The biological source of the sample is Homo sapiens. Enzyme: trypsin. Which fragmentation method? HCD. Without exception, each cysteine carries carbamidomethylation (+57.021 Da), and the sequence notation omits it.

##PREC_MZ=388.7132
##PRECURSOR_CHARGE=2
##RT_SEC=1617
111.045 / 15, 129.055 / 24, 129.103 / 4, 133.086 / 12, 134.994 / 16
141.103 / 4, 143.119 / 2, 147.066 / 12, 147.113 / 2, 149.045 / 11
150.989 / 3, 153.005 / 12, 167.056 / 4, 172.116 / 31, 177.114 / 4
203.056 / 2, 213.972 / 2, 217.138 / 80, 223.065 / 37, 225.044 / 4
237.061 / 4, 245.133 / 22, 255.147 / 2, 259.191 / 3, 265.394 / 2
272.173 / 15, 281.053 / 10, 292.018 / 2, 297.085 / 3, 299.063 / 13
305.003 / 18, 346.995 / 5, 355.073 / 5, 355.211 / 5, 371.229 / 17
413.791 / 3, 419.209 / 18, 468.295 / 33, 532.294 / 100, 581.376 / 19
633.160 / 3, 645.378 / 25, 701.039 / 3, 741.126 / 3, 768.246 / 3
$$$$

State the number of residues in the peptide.
The peptide is 6 residues long.

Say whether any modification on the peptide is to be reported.
Yes, namely oxidation on M4.

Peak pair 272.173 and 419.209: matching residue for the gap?
The spacing of 147.036 matches methionine (M) with oxidation, whose residue mass is 147.035.

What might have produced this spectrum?
MLIM[Oxidation]PR
Probability correct: 0.95

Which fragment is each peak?
a2	217.138
b2	245.133
y2-NH3	255.147
y2	272.173
y3-CH4SO	355.211
y3	419.209
y4-CH4SO	468.295
y4	532.294
y5-CH4SO	581.376
y5	645.378

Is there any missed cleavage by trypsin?
No missed sites.

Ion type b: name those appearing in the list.
b2.

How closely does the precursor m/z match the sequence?
Theoretical m/z 388.7115; mass error +4.4 ppm.

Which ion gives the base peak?
m/z 532.294 is labelled y4, which refers to the last 4 residues (IMPR), charge 1+.